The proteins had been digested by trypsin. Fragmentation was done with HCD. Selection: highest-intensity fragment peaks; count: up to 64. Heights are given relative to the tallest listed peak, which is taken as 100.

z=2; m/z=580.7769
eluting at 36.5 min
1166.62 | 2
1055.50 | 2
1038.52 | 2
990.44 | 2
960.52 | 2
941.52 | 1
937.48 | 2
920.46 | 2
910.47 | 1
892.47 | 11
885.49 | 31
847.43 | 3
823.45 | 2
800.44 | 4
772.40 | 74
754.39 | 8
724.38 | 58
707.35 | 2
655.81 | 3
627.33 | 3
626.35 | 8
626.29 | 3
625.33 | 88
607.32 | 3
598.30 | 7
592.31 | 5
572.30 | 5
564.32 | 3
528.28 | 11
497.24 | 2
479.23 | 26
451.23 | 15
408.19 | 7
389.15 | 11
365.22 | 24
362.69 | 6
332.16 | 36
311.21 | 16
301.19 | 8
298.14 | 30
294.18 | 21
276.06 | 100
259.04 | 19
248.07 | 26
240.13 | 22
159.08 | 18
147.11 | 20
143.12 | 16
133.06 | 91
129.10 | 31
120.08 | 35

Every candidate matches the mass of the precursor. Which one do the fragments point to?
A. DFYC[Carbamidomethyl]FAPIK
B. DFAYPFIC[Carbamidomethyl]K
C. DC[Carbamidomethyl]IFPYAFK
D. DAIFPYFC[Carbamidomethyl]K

C
Series b and y, matched ions: 1 for A, 1 for B, 9 for C and 2 for D.

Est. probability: 0.99
Interpreted peaks: {"120.08": "F immonium", "129.10": "y(1)-H2O", "147.11": "y(1)", "248.07": "a(2)", "276.06": "b(2)", "294.18": "y(2)", "332.16": "int(PYA)", "365.22": "y(3)", "389.15": "b(3)", "408.19": "int(FPY)", "479.23": "int(FPYA)", "528.28": "y(4)", "625.33": "y(5)", "772.40": "y(6)", "885.49": "y(7)"}